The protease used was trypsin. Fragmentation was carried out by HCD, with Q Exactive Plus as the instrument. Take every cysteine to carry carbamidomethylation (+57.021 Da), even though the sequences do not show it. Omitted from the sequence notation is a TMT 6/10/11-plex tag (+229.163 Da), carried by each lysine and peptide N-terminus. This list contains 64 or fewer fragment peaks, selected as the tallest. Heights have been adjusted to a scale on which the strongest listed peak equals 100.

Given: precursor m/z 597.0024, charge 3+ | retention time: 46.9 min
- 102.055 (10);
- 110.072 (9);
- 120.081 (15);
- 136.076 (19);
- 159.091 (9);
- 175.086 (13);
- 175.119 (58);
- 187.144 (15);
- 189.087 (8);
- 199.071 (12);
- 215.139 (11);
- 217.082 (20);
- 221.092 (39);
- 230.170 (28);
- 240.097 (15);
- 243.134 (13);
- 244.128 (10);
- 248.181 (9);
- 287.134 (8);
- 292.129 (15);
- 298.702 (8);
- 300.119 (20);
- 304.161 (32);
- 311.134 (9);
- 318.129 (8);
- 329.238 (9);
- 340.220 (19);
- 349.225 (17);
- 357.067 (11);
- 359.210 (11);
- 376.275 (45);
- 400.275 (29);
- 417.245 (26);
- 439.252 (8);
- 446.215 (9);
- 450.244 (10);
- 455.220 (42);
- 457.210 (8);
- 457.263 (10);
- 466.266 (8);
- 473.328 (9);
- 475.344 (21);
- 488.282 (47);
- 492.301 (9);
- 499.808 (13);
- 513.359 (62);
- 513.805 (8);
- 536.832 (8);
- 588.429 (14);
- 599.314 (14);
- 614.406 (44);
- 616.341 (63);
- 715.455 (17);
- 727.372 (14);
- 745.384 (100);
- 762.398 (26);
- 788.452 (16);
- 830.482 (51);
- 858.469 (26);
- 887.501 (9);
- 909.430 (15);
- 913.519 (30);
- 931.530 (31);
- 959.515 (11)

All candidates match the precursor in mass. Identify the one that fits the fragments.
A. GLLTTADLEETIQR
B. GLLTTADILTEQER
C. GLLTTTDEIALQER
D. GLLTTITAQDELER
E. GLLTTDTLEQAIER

E. In terms of matched b and y ions, the counts are 5 for A, 6 for B, 9 for C, 7 for D and 14 for E.

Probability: 0.99
Annotation: y6 at 745.384, y5 at 616.341, b3 at 513.359, y1 at 175.119, b6 at 830.482, y4 at 488.282, b4 at 614.406, y2 at 304.161, b7 at 931.530, b7-H2O at 913.519, b2 at 400.275, cleaved tag at 230.170, y3 at 417.245, y7 at 858.469, int. TD at 217.082, int. TTD-H2O at 300.119, b5 at 715.455, int. LT-CO at 187.144, y5-NH3 at 599.314, y6-H2O at 727.372, int. LE at 243.134, int. TD-H2O at 199.071, y8 at 959.515, int. LT at 215.139, imm E at 102.055, int. TTD at 318.129, y2-NH3 at 287.134, int. TD-CO at 189.087